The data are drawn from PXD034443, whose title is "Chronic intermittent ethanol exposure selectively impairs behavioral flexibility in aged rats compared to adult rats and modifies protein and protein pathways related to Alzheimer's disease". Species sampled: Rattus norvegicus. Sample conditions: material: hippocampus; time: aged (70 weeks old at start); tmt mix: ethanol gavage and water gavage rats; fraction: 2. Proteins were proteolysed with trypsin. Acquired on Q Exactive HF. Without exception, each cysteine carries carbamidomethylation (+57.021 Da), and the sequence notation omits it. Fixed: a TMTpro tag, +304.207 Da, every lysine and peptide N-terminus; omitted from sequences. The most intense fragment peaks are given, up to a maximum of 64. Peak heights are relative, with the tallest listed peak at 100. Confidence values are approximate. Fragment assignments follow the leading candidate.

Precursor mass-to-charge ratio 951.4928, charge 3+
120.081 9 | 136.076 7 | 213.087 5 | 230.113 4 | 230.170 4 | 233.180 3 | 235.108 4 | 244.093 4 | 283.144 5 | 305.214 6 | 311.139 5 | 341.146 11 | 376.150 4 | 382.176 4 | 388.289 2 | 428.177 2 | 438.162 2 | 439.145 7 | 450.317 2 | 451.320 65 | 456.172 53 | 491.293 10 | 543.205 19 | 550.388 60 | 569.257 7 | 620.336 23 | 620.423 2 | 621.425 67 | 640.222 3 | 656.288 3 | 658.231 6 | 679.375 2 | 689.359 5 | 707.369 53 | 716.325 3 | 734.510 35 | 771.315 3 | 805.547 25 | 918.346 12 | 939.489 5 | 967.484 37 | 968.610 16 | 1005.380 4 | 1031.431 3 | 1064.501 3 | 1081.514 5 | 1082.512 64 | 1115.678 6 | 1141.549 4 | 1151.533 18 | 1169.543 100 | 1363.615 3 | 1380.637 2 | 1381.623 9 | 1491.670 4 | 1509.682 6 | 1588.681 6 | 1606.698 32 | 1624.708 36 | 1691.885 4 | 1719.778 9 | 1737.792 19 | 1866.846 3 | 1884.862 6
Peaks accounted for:
ion	m/z
b7	1169.54
y3	621.43
y1	451.32
b6	1082.51
y2	550.39
internal-PDQD	456.17
b3	707.37
b5	967.48
b11	1624.71
y4	734.51
b11-H2O	1606.70
y5	805.55
b2	620.34
b12	1737.79
b7-H2O	1151.53
y6	968.61
internal-PDQ	341.15
b1	491.29
Imm-F	120.08
b12-H2O	1719.78
b9	1381.62
Imm-Y	136.08
internal-PDQDL	569.26
y7	1115.68
b10	1509.68
b13	1884.86
intact tag	305.21
internal-PD	213.09
a5	939.49
internal-FY-CO	283.14
b3-H2O	689.36
internal-FY	311.14
b10-H2O	1491.67
a7	1141.55
internal-FYA	382.18
internal-PYD	376.15
internal-DQ	244.09
internal-YA	235.11
b13-H2O	1866.85
internal-PDQDLF	716.33
b6-H2O	1064.50
b9-H2O	1363.62
internal-SPDQ	428.18
a3	679.38
Proposed peptide: WESPYDSPDQDLFYAIAVK (0.99)
Mods: only the fixed ones; Molecular formula: C121[13C]14H196N24[15N]4O39; Theoretical neutral mass: 2851.4566 Da; Backbone bonds with an ion: 16 of 18; Source protein: Sortilin-related receptor (Sorl1, P0DSP1); Location: 1953-1971; Protein's organism: Rattus norvegicus; Neutral mass: 2851.457 Da; Residues the ladder does not order: P4-Y5, P8-D9